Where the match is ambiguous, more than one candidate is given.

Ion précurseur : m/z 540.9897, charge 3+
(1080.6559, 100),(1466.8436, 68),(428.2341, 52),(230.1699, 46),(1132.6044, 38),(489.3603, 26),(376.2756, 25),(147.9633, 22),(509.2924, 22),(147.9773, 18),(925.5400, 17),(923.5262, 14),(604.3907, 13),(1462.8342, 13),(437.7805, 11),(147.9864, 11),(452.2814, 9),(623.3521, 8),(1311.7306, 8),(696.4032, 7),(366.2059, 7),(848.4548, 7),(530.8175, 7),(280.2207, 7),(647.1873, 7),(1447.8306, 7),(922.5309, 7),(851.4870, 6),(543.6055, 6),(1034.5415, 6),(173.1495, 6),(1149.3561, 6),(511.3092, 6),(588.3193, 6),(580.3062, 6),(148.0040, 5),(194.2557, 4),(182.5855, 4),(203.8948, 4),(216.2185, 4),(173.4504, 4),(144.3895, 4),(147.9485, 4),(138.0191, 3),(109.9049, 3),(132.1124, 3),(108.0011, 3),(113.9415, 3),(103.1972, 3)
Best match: [+229.1629]-K[+229.1629]WEDDLK[+229.1629] - fairly confident, 95%
Backbone bonds with an ion: 5 of 6 | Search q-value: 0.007 | From protein: Protein phosphatase 1 regulatory subunit (PPP1R12A, A0A8P0T912) | Protein positions: 570-576 | Taxon: Canis lupus | Observed mass: 1619.947 Da | Order not shown by the fragments: E3-D4
Labelled peaks:
(1080.6559, 100) ?,(1466.8436, 68) ?,(428.2341, 52) ?,(230.1699, 46) whole tag,(1132.6044, 38) b5,(489.3603, 26) y2,(376.2756, 25) y1,(147.9633, 22) ?,(509.2924, 22) b4(2+),(147.9773, 18) ?,(925.5400, 17) ?,(923.5262, 14) ?,(604.3907, 13) y3,(1462.8342, 13) ?,(437.7805, 11) ?,(147.9864, 11) ?,(452.2814, 9) ?,(623.3521, 8) b6(2+),(1311.7306, 8) ?,(696.4032, 7) ?,(366.2059, 7) ?,(848.4548, 7) y5,(530.8175, 7) ?,(280.2207, 7) ?,(647.1873, 7) ?,(1447.8306, 7) ?,(922.5309, 7) ?,(851.4870, 6) ?,(543.6055, 6) ?,(1034.5415, 6) y6,(173.1495, 6) ?,(1149.3561, 6) ?,(511.3092, 6) ?,(588.3193, 6) ?,(580.3062, 6) ?,(148.0040, 5) ?,(194.2557, 4) ?,(182.5855, 4) ?,(203.8948, 4) ?,(216.2185, 4) ?,(173.4504, 4) ?,(144.3895, 4) ?,(147.9485, 4) ?,(138.0191, 3) ?,(109.9049, 3) ?,(132.1124, 3) ?,(108.0011, 3) ?,(113.9415, 3) ?,(103.1972, 3) ?

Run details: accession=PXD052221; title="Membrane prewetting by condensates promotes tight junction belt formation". The origin of the sample is Canis lupus familiaris. Time-resolved APEX2 proximity proteomics of ZO-1 in MDCK-II cells after a calcium switch, to follow how tight junction composition changes during belt assembly. Samples are compared with the calcium-depleted state (time zero) using TMT10plex labelling. Conditions of this sample: strain: MDCK-II. Enzymatic digestion was performed using trypsin. Acquired on Orbitrap Fusion Lumos.